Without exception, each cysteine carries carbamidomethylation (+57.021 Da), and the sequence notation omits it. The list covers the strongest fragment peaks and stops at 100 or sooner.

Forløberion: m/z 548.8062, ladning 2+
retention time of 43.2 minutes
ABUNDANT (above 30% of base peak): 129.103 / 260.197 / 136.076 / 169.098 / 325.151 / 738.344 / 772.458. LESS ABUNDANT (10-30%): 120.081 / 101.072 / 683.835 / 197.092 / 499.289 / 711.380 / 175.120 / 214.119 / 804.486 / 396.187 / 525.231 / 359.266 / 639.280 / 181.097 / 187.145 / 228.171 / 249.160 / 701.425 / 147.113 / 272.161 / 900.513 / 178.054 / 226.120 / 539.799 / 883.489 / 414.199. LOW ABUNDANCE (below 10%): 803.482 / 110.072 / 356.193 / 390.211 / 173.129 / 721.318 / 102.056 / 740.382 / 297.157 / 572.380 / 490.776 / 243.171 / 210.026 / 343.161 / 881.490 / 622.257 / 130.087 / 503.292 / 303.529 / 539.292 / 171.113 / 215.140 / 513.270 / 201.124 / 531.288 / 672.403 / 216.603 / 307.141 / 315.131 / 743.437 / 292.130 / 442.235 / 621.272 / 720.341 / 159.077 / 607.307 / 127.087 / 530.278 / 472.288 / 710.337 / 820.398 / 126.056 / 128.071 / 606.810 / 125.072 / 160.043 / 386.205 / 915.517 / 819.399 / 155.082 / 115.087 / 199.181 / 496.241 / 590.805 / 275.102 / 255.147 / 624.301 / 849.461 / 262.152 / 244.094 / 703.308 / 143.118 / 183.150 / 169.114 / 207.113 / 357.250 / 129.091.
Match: (+42.01)-GPQAENVVKL (prob. 0.85)
Modified residues: acetylation on the N-terminus
Calculated mass: 1095.5924 Da
Mass error: +4.9 ppm
Matched intensity: 41%
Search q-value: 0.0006
Neutral mass: 1095.598 Da
Order not fixed by the main ion series: K9-L10
Ion assignments: imm(Q) (101.07); imm(E) (102.06); a2+ (169.10); b2+ (197.09); y2-NH3+ (243.17); y2+ (260.20); a3+ (297.16); b3-H2O+ (307.14); int(AEN) (315.13); b3+ (325.15); int(ENV) (343.16); y3+ (359.27); b4+ (396.19); int(AENV) (414.20); y9-NH3++ (490.78); y9++ (499.29); b5+ (525.23); prec-H2O++ (539.80); y5+ (572.38); b6+ (639.28); y6+ (701.43); b7-NH3+ (721.32); b7+ (738.34); y7+ (772.46); b8-H2O+ (819.40); y8-NH3+ (883.49); y8+ (900.51)

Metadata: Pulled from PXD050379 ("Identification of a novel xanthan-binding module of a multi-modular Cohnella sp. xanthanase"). The sample under study is from Cohnella sp. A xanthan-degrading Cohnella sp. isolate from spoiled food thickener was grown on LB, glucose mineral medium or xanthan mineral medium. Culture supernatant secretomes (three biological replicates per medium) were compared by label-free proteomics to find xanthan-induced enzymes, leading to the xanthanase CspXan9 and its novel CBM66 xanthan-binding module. The peptides result from digestion with trypsin. Instrument: Q Exactive HF; fragmentation: HCD.